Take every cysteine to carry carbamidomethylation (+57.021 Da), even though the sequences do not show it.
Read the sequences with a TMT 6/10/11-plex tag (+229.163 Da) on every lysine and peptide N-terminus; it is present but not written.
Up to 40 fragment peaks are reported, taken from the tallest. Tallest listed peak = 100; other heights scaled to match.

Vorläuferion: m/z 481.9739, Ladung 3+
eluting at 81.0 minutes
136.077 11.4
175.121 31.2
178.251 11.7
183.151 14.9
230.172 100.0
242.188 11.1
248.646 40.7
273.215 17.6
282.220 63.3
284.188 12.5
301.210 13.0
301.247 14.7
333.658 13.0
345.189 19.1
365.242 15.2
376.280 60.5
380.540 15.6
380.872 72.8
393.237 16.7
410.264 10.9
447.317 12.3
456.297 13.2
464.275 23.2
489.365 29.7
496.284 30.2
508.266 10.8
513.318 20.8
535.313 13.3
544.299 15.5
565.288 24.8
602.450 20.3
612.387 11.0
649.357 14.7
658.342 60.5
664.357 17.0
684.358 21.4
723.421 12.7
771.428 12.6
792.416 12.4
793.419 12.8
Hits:
  QGENIALIK | 0.99
Modifications: only the fixed ones; Calculated monoisotopic mass: 1442.8863 Da; Error: +9.4 ppm; Matched intensity: 31%; Bonds covered: 6 of 8; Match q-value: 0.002; Protein: Large ribosomal subunit assembly factor BipA (bipA, B8FWE0); Observed mass: 1442.900 Da; Order taken from the database: Q1-E3
Ions assigned: cleaved tag = 230.172; y1 = 376.280; y2 = 489.365; b3 = 544.299; y3 = 602.450; b4 = 658.342; b5 = 771.428

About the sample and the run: The sample analysed here came from Desulfitobacterium hafniense DCB-2. Proteins were proteolysed with trypsin. These are HCD spectra acquired on Orbitrap Fusion Lumos.